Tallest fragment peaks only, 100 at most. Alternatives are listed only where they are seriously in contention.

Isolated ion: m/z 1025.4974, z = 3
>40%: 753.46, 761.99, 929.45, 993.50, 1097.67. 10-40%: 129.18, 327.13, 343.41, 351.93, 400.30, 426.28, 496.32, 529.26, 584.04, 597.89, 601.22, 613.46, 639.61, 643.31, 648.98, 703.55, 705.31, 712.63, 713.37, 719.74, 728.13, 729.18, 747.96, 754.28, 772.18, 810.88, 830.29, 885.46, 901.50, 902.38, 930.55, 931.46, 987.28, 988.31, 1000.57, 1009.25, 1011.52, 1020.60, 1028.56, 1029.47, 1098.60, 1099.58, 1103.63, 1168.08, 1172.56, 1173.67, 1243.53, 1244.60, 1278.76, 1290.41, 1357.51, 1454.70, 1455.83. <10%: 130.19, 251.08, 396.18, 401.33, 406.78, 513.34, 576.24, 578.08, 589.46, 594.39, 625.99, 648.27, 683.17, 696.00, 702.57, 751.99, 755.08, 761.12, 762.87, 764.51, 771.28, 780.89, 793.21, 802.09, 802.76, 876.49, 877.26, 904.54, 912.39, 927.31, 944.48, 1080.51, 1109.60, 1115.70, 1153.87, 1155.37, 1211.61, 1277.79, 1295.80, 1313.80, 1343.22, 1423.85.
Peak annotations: y4 400.30 | y5 +E 529.26 | y6 +N 643.31 | y9 +GDE 944.48 | y11 +NN 1172.56 | y12 +A 1243.53 | y13 +N 1357.51 | y14 +P 1454.70 | y14^2+ 728.13 | y19^3+ 683.17 | b5 601.22 | b6^2+ +T 351.93 | b7 +Q 830.29 | b8 +V 929.45 | b9 +V 1028.56 | b10 +S 1115.70 | b14^2+ 810.88 | b18^2+ 1009.25 | b9-NH3 1011.52 | b10-H2O 1097.67 | b12-H3PO4 1295.80 | b13-H3PO4 1423.85 | b13-H3PO4^2+ 712.63 | b14-H3PO4^2+ 761.99 | b14-H2O^2+ 802.09 | a8 901.50 | a1 or y1-H2O 129.18 | y4 M+1 401.33 | b8 M+1 930.55 | b9 M+1 1029.47 | b10-H2O M+1 1098.60 | y11 M+1 1173.67 | y12 M+1 1244.60 | y14 M+1 1455.83
Shortlist:
1. RNTTQTQVVSPT[+79.9663]KVPNANNGDENEGPVK (about even)
2. RNTTQTQVVS[+79.9663]PTKVPNANNGDENEGPVK (less likely)
The peaks do not settle the modification site.

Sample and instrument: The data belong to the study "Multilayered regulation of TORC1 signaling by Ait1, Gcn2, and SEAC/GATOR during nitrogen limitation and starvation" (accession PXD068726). Source organism: Saccharomyces cerevisiae. Peptides were generated by digestion with trypsin. MS instrument: Orbitrap Fusion Lumos. Fragment tolerance: 0.5 m/z.